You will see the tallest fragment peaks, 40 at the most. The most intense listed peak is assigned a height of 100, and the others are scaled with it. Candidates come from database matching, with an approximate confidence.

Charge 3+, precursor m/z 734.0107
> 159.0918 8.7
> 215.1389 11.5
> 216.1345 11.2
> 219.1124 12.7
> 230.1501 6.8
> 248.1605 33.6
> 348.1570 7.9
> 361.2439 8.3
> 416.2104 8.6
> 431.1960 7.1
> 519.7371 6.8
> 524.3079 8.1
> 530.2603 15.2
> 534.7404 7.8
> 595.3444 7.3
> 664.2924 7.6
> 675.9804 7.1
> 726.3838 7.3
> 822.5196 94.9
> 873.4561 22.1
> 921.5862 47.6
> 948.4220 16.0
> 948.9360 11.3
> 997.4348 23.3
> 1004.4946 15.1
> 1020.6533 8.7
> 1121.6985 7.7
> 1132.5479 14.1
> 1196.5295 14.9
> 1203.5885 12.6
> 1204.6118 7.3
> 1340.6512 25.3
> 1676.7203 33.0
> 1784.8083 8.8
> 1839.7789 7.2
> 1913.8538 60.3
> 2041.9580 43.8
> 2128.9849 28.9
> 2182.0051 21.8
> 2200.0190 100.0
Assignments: y2 +TK (248.1605), y3 +L (361.2439), y4 +Y (524.3079), y5 +A (595.3444), y6 +M (726.3838), y7 +F (873.4561), y8 +M (1004.4946), y9 +Q (1132.5479), y10 +A (1203.5885), y11 +H (1340.6512), y14 +EWE (1784.8083), y15 +E (1913.8538), y16 +K (2041.9580), y17 +S (2128.9849), b4 (416.2104), b8 (997.4348), b9++ +A (534.7404), b10 +Q (1196.5295), b11++ +M (664.2924), b14 +FMA (1676.7203), b15 +Y (1839.7789), y2-H2O (230.1501), y15-H2O++ (948.4220), prec (2200.0190), internal-LT (215.1389), internal-SK (216.1345), imm W (159.0918)
Top candidate: ASKEEWEHAQMFMAYLTK [confident]
PTMs: none
Calculated mass: 2199.0129 Da
Precursor error: -1.2 ppm
Share of listed intensity explained: 68%
Bonds covered: 14 of 17
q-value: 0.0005
Species: Nematostella vectensis
Observed mass: 2199.010 Da
Order taken from the database: E5-E7, T17-K18

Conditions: The sample was sourced from Nematostella vectensis. Digestion of the proteins employed trypsin. The experiment used Q Exactive as its mass spectrometer. Fragments with a clear isotope pattern were recalculated as singly charged ions.